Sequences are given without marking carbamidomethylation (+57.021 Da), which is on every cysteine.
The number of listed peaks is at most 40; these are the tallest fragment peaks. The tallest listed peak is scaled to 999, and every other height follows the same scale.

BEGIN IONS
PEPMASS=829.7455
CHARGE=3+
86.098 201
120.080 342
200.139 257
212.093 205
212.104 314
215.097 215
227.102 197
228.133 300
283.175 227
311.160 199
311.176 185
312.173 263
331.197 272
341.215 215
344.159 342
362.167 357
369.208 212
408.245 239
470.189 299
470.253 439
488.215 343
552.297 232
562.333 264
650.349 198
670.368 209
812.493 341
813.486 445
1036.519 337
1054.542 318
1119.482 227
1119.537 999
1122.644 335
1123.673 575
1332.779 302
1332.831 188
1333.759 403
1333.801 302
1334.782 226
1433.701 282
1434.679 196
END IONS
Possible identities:
  [Acetyl]-ATFSGPAGPILSLNPQEDVEFQK - 0.60
Identified fragments: y9 (1119.537), b3 (362.167), b5-18 (488.215), immonium F (120.080), b3-18 (344.159), b11 (1054.542), int. PQED (470.189), y12 (1433.701), immonium L/I (86.098), y5 (650.349)

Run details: This sample is of Homo sapiens origin. Peptides were produced with trypsin as the protease. The measurements were made on TripleTOF 5600.